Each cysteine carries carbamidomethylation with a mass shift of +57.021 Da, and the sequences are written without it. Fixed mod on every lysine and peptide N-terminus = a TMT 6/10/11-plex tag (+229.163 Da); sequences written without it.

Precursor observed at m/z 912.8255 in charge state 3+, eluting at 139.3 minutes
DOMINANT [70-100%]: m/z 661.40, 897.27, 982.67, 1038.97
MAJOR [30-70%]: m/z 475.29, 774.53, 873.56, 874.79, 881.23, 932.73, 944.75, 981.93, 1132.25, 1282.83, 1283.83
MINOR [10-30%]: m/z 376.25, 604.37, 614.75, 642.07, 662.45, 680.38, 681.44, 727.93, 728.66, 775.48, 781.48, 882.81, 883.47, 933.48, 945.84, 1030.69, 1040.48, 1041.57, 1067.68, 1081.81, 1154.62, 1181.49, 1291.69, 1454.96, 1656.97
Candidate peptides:
1. W[+3.9949]FLTCVNQPEFHAVLGEVK | fairly confident
Calculated mass: 2735.4511 Da
Precursor error: +1.3 ppm
Backbone bonds with an ion: 14 of 18
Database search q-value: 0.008
Observed mass: 2735.455 Da
Order taken from the database: W1-L3, C5-V6, P9-E10
Labelled peaks: 376.25: y1; 475.29: y2; 604.37: y3; 614.75: y9^2+; 642.07: b8^2+; 661.40: y4; 662.45: y4 isotope; 680.38: b3; 681.44: b3 isotope; 727.93: y11^2+; 774.53: y5; 775.48: y5 isotope; 781.48: b4; 873.56: y6; 897.27: b12^2+; 932.73: b13^2+; 944.75: y7; 945.84: y7 isotope; 981.93: b14^2+; 1038.97: b15^2+; 1040.48: b6; 1081.81: y8; 1154.62: b7; 1181.49: b18^2+; 1282.83: b8; 1283.83: b8 isotope; 1454.96: y11

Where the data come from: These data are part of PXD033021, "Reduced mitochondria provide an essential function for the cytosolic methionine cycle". Taxonomy: Paratrimastix pyriformis. Conditions of this sample: material: cells; tmt channels: differential centrifugation subcellular fractions (LOPIT). The proteins had been digested by trypsin. Precursors were fragmented using CID; instrument: Orbitrap Fusion. Fragment masses are of low resolution, good to about 0.5 m/z.